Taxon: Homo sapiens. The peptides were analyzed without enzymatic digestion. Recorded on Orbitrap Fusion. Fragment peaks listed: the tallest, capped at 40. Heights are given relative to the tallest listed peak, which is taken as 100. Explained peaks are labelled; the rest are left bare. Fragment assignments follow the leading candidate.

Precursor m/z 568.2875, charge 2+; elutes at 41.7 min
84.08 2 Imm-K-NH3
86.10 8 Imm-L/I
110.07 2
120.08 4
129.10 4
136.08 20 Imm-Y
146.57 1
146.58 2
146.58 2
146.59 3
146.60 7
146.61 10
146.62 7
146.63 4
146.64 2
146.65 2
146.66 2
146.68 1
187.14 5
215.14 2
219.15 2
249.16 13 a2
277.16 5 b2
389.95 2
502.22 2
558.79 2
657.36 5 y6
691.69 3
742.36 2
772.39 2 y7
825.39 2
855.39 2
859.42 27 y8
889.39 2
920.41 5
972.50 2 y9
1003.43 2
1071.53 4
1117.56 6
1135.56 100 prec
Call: YLSDGPNEKI
How sure: 90%
Chemical formula: C50H78N12O18; Calculated mass: 1134.5557 Da; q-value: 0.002; Protein: Importin subunit alpha-7 (KPNA6, O60684); Precursor neutral mass: 1134.560 Da; Order not fixed by the main ion series: G5-I10